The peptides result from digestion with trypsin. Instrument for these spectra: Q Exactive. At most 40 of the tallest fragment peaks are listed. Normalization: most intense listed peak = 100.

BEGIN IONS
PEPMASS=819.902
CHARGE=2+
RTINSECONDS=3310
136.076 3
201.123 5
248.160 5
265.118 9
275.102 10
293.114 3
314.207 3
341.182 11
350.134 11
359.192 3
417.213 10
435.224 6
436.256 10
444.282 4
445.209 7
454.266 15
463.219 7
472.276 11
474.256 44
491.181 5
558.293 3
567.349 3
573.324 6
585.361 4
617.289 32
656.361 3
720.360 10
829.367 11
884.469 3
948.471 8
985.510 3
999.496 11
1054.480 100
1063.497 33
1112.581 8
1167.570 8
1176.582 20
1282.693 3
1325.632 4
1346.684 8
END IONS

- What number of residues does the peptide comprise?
  Peptide length = 14 residues.

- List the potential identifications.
  EYGLIDEVM[Oxidation]VPETK
How sure: 0.99

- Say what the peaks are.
  imm Y at 136.076; y2 at 248.160; a2 at 265.118; b2-H2O at 275.102; b2 at 293.114; b3 at 350.134; y3-H2O at 359.192; a4 at 435.224; b4-H2O at 445.209; b4 at 463.219; y4 at 474.256; internal DEVM[Oxidation] at 491.181; b5-H2O at 558.293; y5 at 573.324; y6-CH4SO at 656.361; y6 at 720.360; y8-CH4SO at 884.469; y8 at 948.471; y9-CH4SO at 999.496; y9 at 1063.497; y10-CH4SO at 1112.581; y10 at 1176.582; y12-CH4SO at 1282.693; y12 at 1346.684

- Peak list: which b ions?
  b2, b3 and b4.